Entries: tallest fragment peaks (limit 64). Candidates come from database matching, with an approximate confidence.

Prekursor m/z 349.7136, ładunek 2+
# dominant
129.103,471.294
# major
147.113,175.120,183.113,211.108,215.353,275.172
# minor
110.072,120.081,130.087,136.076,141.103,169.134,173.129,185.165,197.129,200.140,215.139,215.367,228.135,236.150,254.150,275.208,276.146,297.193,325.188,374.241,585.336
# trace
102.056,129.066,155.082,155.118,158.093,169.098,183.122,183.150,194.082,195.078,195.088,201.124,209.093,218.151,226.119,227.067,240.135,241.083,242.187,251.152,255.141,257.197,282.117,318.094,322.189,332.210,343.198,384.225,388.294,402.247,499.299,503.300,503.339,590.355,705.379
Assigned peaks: 129.066 = internal GA, 129.103 = y1-18, 130.087 = y1-17, 147.113 = y1, 169.134 = internal PV-28, 197.129 = internal PV, 200.140 = a2, 201.124 = y2-17, 211.108 = b2-17, 218.151 = y2, 228.135 = b2, 236.150 = y5(2+), 254.150 = internal PVG, 275.172 = y3, 297.193 = a3, 325.188 = b3, 374.241 = y4, 471.294 = y5, 585.336 = y6
Assignment: LNPVGAK
Assignment confidence: confident
Formula: C31H55N9O9
Mass error: +0.5 ppm
Intensity explained: 57%
Cleavages seen: 6 of 6
Protein: GrpE protein homolog 1, mitochondrial (GRPEL1, Q9HAV7)
Observed mass: 697.413 Da
Residues whose order the peaks leave open: none

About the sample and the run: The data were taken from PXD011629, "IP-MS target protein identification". The sample: material: SDS-PAGE gel band of immunoprecipitate; treatment: immunoprecipitation with monoclonal antibody; extract: antibody pull-down, in-gel digest. Peptides were generated by digestion with trypsin. The peptide ions were fragmented by HCD.